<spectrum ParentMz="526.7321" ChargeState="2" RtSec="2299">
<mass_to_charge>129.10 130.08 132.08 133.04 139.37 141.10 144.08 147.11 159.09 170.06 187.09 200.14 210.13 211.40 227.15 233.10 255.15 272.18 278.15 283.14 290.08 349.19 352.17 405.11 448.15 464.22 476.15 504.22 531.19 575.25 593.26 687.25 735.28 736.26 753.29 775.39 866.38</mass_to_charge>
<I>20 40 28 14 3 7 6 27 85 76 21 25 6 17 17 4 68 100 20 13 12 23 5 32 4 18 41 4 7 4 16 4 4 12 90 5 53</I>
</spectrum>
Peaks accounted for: 147.11: y1, 278.15: y2, 349.19: y3, 464.22: y4, 593.26: y5, 753.29: y6, 866.38: y7, 129.10: y1-H2O, 575.25: y5-H2O, 735.28: y6-H2O, 736.26: y6-NH3, 272.18: a2, 290.08: int C[Carbamidomethyl]E, 405.11: int C[Carbamidomethyl]ED, 476.15: int C[Carbamidomethyl]EDA, 133.04: immonium C(cam), 159.09: immonium W
First choice: WIC[Carbamidomethyl]EDAMK
Confidence: confident
Other candidates: none
Mods: carbamidomethylation on C3
Chemical formula: C45H69N11O14S2
Monoisotopic mass: 1051.4467 Da
Precursor mass error: +2.8 ppm
Explained intensity: 61%
Bond coverage: 7 of 7
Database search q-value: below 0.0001
From protein: SAM dependent methyltransferase, hypothetical (BruAb1_0147, Q57FM5)
Residues: 259-266
Organism: Brucella abortus
Order not fixed by the main ion series: none

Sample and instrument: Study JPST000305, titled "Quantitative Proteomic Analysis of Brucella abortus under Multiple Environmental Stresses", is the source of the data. Organism of origin: Brucella abortus. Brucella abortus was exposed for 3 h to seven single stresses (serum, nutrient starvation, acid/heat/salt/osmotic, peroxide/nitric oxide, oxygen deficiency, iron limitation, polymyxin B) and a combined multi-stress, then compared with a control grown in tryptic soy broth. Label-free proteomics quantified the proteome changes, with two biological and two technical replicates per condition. Sample conditions: strain: 104-M; material: cells. Peptides were produced with trypsin as the protease. Recorded on Q Exactive.